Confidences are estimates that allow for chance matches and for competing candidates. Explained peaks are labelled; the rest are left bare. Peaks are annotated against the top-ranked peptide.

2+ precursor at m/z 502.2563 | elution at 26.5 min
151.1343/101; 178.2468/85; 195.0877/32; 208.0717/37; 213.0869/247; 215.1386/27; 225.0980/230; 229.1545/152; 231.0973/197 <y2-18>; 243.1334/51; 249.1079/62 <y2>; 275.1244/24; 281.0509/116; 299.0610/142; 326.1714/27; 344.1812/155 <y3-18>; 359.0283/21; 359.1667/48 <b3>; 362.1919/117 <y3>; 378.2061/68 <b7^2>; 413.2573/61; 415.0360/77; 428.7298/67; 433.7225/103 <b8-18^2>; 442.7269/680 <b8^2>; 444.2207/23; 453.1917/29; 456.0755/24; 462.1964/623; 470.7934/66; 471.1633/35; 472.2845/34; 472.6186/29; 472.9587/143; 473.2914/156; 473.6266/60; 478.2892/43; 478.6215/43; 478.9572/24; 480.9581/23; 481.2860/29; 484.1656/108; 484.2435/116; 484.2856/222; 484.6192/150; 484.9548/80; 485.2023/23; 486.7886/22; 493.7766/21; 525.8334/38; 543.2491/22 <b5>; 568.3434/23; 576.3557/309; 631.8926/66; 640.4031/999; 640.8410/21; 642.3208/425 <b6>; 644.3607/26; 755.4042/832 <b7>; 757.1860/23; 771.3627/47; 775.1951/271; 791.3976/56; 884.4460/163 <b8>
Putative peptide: SRDPSVIET
Probability correct: 99%
Alternatives: -
Modified residues: none | Elemental formula: C41H70N12O17 | Calculated mass: 1002.4982 Da | Cleavages seen: 5 of 8 | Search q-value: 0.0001 | Protein match: Glycoprotein endo-alpha-1,2-mannosidase (MANEA, Q5SRI9) | Position in protein: 163-171

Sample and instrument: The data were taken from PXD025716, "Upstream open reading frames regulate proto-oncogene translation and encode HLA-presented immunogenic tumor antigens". Derived from Homo sapiens. Immunopeptidome study searching for HLA class I ligands derived from upstream open reading frames (uORFs) in malignant and benign tissues to find tumor-associated antigens. This deposit holds only benign CD34-enriched hematopoietic progenitor cells from five donors, each measured in 3 to 5 technical replicate injections. Recorded for this sample: material: CD34-enriched hematopoietic progenitor cells from mobilized blood; clinical group: benign (no hematological malignancy); extract: HLA class I peptides (W6/32 immunoaffinity); method: nano-LC-MS/MS, Orbitrap Fusion Lumos, CID, positive. These are peptides measured without any protease digest. Fragmentation used: CID.